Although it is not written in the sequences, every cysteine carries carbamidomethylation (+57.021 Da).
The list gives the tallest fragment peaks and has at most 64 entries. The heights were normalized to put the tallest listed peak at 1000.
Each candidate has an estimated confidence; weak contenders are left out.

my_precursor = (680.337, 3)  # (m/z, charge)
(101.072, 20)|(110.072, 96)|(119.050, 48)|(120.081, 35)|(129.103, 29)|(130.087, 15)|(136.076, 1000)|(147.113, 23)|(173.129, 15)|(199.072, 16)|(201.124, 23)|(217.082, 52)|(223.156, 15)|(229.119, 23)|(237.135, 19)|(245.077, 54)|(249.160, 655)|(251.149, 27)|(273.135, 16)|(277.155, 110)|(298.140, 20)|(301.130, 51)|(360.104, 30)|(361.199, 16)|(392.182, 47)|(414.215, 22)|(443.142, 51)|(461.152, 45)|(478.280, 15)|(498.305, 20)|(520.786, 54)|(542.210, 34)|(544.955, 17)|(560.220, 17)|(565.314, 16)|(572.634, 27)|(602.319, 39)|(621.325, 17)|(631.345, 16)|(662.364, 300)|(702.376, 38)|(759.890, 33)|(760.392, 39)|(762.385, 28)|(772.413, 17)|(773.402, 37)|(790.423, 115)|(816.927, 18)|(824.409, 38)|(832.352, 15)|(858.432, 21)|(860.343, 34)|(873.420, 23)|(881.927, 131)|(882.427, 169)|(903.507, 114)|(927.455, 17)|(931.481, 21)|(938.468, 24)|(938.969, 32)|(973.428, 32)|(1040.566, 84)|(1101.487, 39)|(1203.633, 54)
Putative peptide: YLDEDTVYHLQPSGRFV
Conf.: very strong, 99%
Mods: none
Molecular formula: C93H135N23O29
Intensity explained: 87%
Cleavages seen: 12 of 16
Source protein: S-adenosylmethionine synthase isoform type-1 (MAT1A, Q00266)
Location: 235-251
Species: Homo sapiens
Neutral mass: 2037.989 Da
Marked peaks: 101.072 = imm(Q) | 110.072 = imm(H) | 120.081 = imm(F) | 136.076 = imm(Y) | 173.129 = TV-CO internal | 199.072 = DT-H2O internal | 201.124 = TV internal | 217.082 = DT internal | 223.156 = HL-CO internal | 229.119 = LD internal | 245.077 = DE internal | 249.160 = a2 | 251.149 = HL internal | 273.135 = YH-CO internal | 277.155 = b2 | 301.130 = YH internal | 360.104 = DED internal | 361.199 = GRF internal | 392.182 = b3 | 414.215 = YHL internal | 461.152 = DEDT internal | 478.280 = y4 | 520.786 = y9²⁺ | 565.314 = y5 | 602.319 = y10²⁺ | 662.364 = y6 | 702.376 = y12²⁺ | 759.890 = y13²⁺ | 760.392 = y13²⁺ 13C | 772.413 = y7-H2O | 773.402 = y7-NH3 | 790.423 = y7 | 824.409 = y14²⁺ | 873.420 = y15-NH3²⁺ | 881.927 = y15²⁺ | 882.427 = y15²⁺ 13C | 903.507 = y8 | 938.468 = y16²⁺ | 938.969 = y16²⁺ 13C | 1040.566 = y9 | 1203.633 = y10

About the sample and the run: Source organism: Homo sapiens. MS2 fragmentation method: HCD.